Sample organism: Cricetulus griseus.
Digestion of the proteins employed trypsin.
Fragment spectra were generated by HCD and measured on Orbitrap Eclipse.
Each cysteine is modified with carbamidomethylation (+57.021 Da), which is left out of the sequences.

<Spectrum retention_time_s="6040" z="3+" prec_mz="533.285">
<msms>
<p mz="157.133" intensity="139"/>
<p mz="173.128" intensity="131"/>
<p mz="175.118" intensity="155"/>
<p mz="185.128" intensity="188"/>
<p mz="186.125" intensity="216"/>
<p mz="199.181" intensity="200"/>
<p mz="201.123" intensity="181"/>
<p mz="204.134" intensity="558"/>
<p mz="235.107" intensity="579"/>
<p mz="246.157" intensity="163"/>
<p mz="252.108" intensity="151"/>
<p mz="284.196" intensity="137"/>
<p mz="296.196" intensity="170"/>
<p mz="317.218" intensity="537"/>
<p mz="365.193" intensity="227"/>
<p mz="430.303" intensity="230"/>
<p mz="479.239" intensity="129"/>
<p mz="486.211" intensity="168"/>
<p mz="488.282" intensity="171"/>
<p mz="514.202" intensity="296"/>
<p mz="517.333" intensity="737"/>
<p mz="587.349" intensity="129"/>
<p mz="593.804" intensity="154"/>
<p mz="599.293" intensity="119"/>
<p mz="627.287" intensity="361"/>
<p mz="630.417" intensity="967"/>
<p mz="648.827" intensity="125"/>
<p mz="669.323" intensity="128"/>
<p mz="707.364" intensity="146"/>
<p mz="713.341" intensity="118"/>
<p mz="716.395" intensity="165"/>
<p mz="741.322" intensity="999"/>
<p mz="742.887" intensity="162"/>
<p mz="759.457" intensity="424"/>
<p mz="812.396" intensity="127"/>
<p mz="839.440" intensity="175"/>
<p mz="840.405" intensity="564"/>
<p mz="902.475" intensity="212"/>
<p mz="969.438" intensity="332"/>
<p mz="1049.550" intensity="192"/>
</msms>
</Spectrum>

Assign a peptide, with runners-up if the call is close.
LAVQHFWEVLEAR [99%]

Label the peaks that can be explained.
- y1, 175.118
- y2, 246.157
- y4, 488.282
- y5, 587.349
- y6, 716.395
- y7, 902.475
- y8, 1049.550
- y9^2, 593.804
- y11^2, 707.364
- y12^2, 742.887
- b2, 185.128
- b3, 284.196
- y10-18^2, 648.827
- a2, 157.133
- int(VQH), 365.193

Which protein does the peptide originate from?
Methionine--tRNA ligase, mitochondrial (Mars2, G3HL10), residues 138 to 150.

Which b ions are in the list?
b2 and b3.

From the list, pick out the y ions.
y1, y2, y4, y5, y6, y7, y8, y9, y11 and y12.